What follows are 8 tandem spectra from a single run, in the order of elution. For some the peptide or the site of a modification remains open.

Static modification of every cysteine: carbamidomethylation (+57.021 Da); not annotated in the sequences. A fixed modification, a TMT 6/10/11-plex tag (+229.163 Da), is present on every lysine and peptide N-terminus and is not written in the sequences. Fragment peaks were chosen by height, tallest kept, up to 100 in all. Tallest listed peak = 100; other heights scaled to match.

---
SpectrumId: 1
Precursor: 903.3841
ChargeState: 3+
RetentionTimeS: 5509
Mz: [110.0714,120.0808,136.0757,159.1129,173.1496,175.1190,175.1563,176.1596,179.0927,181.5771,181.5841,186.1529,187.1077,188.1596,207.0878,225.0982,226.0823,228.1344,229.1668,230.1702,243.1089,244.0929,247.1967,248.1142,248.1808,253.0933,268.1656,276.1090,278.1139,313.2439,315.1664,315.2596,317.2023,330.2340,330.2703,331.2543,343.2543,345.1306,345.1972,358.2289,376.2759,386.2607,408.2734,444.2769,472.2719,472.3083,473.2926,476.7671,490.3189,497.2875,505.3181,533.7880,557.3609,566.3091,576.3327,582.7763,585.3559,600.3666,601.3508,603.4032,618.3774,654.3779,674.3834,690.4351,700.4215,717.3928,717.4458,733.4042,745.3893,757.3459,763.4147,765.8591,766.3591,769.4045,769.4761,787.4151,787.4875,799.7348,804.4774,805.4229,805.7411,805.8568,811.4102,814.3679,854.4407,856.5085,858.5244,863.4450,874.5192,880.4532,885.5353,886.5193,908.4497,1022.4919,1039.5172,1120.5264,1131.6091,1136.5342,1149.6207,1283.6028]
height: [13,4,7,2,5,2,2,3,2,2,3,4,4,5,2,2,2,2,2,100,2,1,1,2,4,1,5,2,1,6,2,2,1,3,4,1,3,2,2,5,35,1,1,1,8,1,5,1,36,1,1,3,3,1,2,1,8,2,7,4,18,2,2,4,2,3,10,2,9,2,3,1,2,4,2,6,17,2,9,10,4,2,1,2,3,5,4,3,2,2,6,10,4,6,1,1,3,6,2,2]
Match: QNLCYNNFS[Phospho]S[Phospho]HS[Phospho]PSINK 0.98
Mods: phosphorylation on S9, phosphorylation on S10 and phosphorylation on S12
Ion assignments: {"110.0714": "immonium H", "120.0808": "immonium F", "136.0757": "immonium Y", "230.1702": "tag ion", "315.1664": "int. SIN", "330.2340": "a1", "358.2289": "b1", "376.2759": "y1", "444.2769": "a2", "472.2719": "b2", "472.3083": "y2-18", "473.2926": "y2-17", "490.3189": "y2", "497.2875": "y7-98^2", "557.3609": "a3", "585.3559": "b3", "603.4032": "y3", "690.4351": "y4", "717.3928": "a4", "745.3893": "b4", "769.4761": "y5-18", "787.4875": "y5", "856.5085": "y6-98", "880.4532": "a5", "908.4497": "b5", "1022.4919": "b6", "1136.5342": "b7", "1283.6028": "b8"}

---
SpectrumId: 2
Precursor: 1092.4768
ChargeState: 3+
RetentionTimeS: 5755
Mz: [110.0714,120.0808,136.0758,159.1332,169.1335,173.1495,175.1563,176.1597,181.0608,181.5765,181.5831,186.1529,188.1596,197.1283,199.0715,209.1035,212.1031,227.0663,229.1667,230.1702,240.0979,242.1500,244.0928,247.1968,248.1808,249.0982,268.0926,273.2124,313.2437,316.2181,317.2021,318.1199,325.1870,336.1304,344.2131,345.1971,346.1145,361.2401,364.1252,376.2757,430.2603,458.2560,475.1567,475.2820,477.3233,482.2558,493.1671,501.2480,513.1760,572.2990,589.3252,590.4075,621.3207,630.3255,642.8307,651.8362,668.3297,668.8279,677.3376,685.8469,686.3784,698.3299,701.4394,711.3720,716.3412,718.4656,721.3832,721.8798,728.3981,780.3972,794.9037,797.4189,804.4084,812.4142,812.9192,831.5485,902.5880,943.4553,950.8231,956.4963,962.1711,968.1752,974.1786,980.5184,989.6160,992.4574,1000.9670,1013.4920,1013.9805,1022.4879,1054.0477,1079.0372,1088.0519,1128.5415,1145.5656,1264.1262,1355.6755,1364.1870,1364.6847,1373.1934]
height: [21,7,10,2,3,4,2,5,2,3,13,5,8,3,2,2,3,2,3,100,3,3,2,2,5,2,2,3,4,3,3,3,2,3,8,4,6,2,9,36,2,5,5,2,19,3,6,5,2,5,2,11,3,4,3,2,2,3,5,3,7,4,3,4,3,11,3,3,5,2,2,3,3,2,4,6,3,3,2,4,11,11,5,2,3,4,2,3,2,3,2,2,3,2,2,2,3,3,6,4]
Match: NNNRS[Phospho]FS[Phospho]NRS[Phospho]VAT[Phospho]CESAIQLTK 0.50; or NNNRS[Phospho]FSNRS[Phospho]VAT[Phospho]CES[Phospho]AIQLTK 0.25; or NNNRSFS[Phospho]NRS[Phospho]VAT[Phospho]CES[Phospho]AIQLTK 0.10; or anything else 0.15
Ion assignments (first sequence): {"120.0808": "immonium F", "230.1702": "tag ion", "316.2181": "a1", "344.2131": "b1", "376.2757": "y1", "430.2603": "a2", "458.2560": "b2", "477.3233": "y2", "572.2990": "b3", "590.4075": "y3", "701.4394": "y4-17", "711.3720": "b4-17", "718.4656": "y4", "728.3981": "b4", "797.4189": "b5-98", "831.5485": "y5", "902.5880": "y6", "989.6160": "y7"}

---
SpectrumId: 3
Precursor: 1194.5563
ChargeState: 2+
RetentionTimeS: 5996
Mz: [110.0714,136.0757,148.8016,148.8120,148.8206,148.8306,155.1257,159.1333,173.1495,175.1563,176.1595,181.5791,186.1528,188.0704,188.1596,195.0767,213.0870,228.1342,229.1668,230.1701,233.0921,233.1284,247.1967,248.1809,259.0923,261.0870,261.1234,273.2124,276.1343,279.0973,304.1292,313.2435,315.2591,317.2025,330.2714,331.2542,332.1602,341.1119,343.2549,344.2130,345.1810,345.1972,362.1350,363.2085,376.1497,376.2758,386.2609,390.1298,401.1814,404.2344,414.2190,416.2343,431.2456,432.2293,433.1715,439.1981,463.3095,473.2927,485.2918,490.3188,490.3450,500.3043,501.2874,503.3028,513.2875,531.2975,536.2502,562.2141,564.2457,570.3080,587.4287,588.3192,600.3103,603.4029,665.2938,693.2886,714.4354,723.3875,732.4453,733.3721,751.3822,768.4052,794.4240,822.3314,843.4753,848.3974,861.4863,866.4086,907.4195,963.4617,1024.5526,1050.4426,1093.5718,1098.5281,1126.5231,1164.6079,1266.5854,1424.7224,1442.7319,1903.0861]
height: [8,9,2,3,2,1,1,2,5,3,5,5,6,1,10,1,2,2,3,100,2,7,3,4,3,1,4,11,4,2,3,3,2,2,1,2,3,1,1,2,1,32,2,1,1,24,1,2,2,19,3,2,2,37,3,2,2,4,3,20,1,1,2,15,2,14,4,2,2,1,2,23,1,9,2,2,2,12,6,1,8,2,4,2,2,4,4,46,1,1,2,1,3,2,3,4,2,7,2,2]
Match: N[Deamidated]SVGYDPY[Phospho]ASYEEINK 0.90
Mods: deamidation on N1 and phosphorylation on Y8
Ion assignments: {"136.0757": "immonium Y", "213.0870": "int. DP", "228.1342": "int. IN", "230.1701": "tag ion", "259.0923": "int. EE", "279.0973": "int. YD", "317.2025": "a1", "345.1972": "b1", "376.1497": "int. YDP", "376.2758": "y1", "404.2344": "a2", "414.2190": "b2-18", "432.2293": "b2", "433.1715": "int. GYDP", "473.2927": "y2-17", "490.3188": "y2", "503.3028": "a3", "513.2875": "b3-18", "531.2975": "b3", "570.3080": "b4-18", "588.3192": "b4", "603.4029": "y3", "714.4354": "y4-18", "723.3875": "a5", "732.4453": "y4", "733.3721": "b5-18", "751.3822": "b5", "843.4753": "y5-18", "848.3974": "b6-18", "861.4863": "y5", "866.4086": "b6", "963.4617": "b7", "1024.5526": "y6", "1093.5718": "y7-18", "1164.6079": "y8-18"}

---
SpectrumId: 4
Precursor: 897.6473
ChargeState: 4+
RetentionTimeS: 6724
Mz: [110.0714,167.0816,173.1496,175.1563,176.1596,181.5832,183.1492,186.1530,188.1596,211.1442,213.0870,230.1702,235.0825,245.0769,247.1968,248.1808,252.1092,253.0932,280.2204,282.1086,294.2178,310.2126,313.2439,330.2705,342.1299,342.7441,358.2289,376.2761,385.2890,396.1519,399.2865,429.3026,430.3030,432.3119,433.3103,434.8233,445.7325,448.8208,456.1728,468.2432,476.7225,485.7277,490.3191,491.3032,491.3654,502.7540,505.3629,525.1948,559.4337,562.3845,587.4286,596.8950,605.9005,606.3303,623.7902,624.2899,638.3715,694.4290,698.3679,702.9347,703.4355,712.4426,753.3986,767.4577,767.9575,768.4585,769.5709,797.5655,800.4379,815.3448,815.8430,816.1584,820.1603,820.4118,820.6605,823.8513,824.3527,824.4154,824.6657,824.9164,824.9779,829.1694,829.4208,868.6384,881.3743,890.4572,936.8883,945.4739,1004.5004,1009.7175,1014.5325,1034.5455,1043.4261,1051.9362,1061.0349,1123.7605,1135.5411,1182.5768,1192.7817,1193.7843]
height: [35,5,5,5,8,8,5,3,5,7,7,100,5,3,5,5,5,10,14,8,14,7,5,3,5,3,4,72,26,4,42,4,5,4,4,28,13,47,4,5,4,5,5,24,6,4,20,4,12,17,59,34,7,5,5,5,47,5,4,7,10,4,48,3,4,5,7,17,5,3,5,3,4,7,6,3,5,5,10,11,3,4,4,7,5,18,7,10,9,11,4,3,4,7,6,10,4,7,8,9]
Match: KPLVINS[Phospho]PDENS[Phospho]ES[Phospho]DEMNHDFDK 0.98
Mods: phosphorylation on S7, phosphorylation on S12 and phosphorylation on S14
Ion assignments: {"110.0714": "immonium H", "183.1492": "int. PL-28", "211.1442": "int. PL", "213.0870": "int. PD", "230.1702": "tag ion", "245.0769": "int. DE", "252.1092": "int. NH", "253.0932": "int. HD", "294.2178": "b1^2", "310.2126": "int. PLV", "342.1299": "int. PDE", "342.7441": "b2^2", "376.2761": "y1", "399.2865": "b3^2", "445.7325": "y5^2", "448.8208": "b4^2", "456.1728": "int. PDEN", "491.3032": "y2", "502.7540": "y6^2", "505.3629": "b5^2", "559.4337": "a1", "562.3845": "b6^2", "587.4286": "b1", "596.8950": "b7-98^2", "623.7902": "y8-18^2", "624.2899": "y8-18^2 M+1", "638.3715": "y3", "702.9347": "b9-98^2", "703.4355": "b9-98^2 M+1", "753.3986": "y4", "767.4577": "b10-98^2", "767.9575": "b10-98^2 M+1", "768.4585": "b10-98^2 M+2", "769.5709": "a3", "797.5655": "b3", "890.4572": "y5", "1004.5004": "y6", "1009.7175": "b5", "1123.7605": "b6", "1135.5411": "y7", "1192.7817": "b7-98", "1193.7843": "b7-98 M+1"}

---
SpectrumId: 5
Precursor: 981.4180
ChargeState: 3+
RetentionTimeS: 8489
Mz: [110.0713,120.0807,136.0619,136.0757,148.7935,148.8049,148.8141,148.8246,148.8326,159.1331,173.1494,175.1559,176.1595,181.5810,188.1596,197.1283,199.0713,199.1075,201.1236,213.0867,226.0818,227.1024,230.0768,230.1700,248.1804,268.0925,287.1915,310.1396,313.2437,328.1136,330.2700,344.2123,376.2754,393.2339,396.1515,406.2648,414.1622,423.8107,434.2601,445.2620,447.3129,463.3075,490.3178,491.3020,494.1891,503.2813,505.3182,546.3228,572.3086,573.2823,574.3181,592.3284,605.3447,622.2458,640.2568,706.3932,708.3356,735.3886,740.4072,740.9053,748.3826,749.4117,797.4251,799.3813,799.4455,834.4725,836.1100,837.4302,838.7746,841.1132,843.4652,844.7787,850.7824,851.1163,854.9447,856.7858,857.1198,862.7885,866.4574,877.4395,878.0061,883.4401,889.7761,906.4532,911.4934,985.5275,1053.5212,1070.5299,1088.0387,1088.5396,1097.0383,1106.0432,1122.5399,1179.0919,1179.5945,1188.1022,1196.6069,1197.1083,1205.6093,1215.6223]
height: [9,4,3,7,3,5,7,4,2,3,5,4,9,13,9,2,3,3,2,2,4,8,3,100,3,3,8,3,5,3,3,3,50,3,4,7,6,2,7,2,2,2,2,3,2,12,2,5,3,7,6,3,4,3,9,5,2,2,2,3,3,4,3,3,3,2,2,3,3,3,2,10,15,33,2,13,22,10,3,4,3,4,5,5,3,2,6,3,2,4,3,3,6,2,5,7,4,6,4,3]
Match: GFS[Phospho]AS[Phospho]S[Phospho]LNNKSFS[Phospho]MTNDK 0.60; or GFSAS[Phospho]S[Phospho]LNNKS[Phospho]FS[Phospho]MTNDK 0.10; or GFS[Phospho]ASS[Phospho]LNNKS[Phospho]FS[Phospho]MTNDK 0.10; or GFS[Phospho]AS[Phospho]SLNNKS[Phospho]FS[Phospho]MTNDK 0.05
Ion assignments (first sequence): {"120.0807": "immonium F", "230.1700": "tag ion", "287.1915": "b1", "376.2754": "y1", "406.2648": "a2", "434.2601": "b2", "491.3020": "y2", "503.2813": "b3-98", "574.3181": "b4-98", "605.3447": "y3", "706.3932": "y4", "749.4117": "y9-98^2", "837.4302": "y5", "906.4532": "y6-98", "1053.5212": "y7-98"}

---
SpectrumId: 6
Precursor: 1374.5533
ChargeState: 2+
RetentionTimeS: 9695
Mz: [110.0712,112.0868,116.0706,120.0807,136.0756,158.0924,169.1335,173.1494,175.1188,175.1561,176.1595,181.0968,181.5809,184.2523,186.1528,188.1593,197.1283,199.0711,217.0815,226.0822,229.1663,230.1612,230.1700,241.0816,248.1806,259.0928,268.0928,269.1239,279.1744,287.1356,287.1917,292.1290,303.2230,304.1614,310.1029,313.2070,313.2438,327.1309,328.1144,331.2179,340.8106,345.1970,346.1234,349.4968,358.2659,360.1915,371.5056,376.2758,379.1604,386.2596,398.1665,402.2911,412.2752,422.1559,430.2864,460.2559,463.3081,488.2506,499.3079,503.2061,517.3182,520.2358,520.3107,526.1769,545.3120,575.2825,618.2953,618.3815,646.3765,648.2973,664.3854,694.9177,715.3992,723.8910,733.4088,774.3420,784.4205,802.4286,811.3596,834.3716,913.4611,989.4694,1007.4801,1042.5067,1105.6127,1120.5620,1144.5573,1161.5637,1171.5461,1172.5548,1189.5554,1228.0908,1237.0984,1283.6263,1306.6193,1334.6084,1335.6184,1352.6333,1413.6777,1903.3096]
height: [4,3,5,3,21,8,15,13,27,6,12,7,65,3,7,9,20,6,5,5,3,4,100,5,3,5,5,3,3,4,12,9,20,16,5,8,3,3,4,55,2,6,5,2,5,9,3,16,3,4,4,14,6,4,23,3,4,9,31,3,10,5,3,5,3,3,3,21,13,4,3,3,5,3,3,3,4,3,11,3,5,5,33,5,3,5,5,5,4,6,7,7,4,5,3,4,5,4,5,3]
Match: TVSFS[Phospho]S[Phospho]EEEY[Phospho]IPVYQSEER 0.80; or TVS[Phospho]FS[Phospho]S[Phospho]EEEYIPVYQSEER 0.05
Ion assignments (first sequence): {"112.0868": "immonium R-17", "120.0807": "immonium F", "136.0756": "immonium Y", "158.0924": "y1-17", "175.1188": "y1", "230.1700": "tag ion", "287.1356": "y2-17", "303.2230": "a1", "304.1614": "y2", "328.1144": "int. SEE-18", "331.2179": "b1", "346.1234": "int. SEE", "360.1915": "int. PVY", "379.1604": "int. YQS", "402.2911": "a2", "412.2752": "b2-18", "430.2864": "b2", "488.2506": "int. PVYQ", "499.3079": "b3-18", "503.2061": "y4-17", "517.3182": "b3", "520.2358": "y4", "575.2825": "int. PVYQS", "646.3765": "b4-18", "648.2973": "y5", "664.3854": "b4", "733.4088": "b5-98", "811.3596": "y6", "989.4694": "y8-18", "1007.4801": "y8", "1120.5620": "y9"}

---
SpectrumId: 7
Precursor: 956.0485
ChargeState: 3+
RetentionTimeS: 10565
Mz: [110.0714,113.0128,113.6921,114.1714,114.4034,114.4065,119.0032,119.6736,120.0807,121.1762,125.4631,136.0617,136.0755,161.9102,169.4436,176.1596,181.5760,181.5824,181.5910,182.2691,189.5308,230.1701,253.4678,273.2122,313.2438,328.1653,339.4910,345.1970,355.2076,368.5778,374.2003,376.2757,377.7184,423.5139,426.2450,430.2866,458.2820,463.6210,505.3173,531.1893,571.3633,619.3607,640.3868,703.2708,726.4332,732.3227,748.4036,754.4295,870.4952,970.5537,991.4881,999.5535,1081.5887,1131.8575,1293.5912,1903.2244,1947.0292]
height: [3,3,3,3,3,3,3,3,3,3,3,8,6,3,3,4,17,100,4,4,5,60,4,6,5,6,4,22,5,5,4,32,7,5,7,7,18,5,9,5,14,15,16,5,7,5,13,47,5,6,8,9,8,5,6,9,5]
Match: DILS[Phospho]NPFT[Phospho]TS[Phospho]S[Phospho]YNEENEK 0.15; or DILS[Phospho]NPFTT[Phospho]S[Phospho]S[Phospho]YNEENEK 0.10; or DILS[Phospho]NPFT[Phospho]T[Phospho]S[Phospho]SYNEENEK 0.10; or DILS[Phospho]NPFT[Phospho]T[Phospho]SS[Phospho]YNEENEK 0.10; or anything else 0.55
Ion assignments (first sequence): {"120.0807": "immonium F", "136.0755": "immonium Y", "230.1701": "tag ion", "345.1970": "b1", "376.2757": "y1", "430.2866": "a2", "458.2820": "b2", "505.3173": "y2", "571.3633": "b3", "619.3607": "y3", "640.3868": "b4-98", "748.4036": "y4", "754.4295": "b5-98", "991.4881": "y6"}

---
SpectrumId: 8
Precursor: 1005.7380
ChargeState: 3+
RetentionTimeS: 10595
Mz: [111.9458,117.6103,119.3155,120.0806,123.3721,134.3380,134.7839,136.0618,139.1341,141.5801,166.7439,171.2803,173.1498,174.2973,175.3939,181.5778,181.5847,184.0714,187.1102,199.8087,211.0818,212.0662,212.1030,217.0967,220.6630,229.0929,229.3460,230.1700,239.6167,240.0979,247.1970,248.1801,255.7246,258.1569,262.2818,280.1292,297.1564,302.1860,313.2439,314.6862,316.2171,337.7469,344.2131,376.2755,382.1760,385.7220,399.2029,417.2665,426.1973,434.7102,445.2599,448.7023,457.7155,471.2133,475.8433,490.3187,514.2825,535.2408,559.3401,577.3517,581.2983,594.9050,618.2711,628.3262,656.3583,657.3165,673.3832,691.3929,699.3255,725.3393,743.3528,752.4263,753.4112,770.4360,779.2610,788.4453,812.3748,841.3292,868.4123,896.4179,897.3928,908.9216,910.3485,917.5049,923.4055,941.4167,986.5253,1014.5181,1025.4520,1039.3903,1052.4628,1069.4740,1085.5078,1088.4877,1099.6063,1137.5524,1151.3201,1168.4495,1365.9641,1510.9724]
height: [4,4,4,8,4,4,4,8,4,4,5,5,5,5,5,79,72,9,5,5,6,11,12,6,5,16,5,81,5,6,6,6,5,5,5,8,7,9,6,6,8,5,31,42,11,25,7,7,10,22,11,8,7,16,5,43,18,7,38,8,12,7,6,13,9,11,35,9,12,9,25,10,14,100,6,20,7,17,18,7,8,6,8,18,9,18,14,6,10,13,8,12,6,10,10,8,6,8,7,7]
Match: NTS[Phospho]NDS[Phospho]EQINNNLS[Phospho]FPNS[Phospho]NK 0.95
Mods: phosphorylation on S3, phosphorylation on S6, phosphorylation on S14 and phosphorylation on S18
Ion assignments: {"120.0806": "immonium F", "230.1700": "tag ion", "316.2171": "a1", "344.2131": "b1", "376.2755": "y1", "385.7220": "y5-98^2", "417.2665": "a2", "426.1973": "y5-17^2", "434.7102": "y5^2", "445.2599": "b2", "490.3187": "y2", "514.2825": "b3-98", "559.3401": "y3-98", "628.3262": "b4-98", "657.3165": "y3", "673.3832": "y4-98", "743.3528": "b5-98", "770.4360": "y5-98", "841.3292": "b5", "868.4123": "y5", "910.3485": "b6-98", "917.5049": "y6-98", "1039.3903": "b7-98"}

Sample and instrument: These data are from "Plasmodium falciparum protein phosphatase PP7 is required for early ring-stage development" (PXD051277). The sample was prepared from Plasmodium falciparum 3D7. Experimental condition: strain: 3D7 DiCre PP7-HA:loxP; material: schizonts (saponin-lysed parasite pellet); medium: RPMI 1640 with Albumax II in human erythrocytes; extract: SMOAC phosphopeptide enrichment, basic reversed-phase fractionation; tmt channels: vehicle (DMSO) vs rapamycin-induced PP7 disruption, 5 each; fraction: fraction 4. The digestion used trypsin. Instrument and fragmentation method: Orbitrap Eclipse, HCD.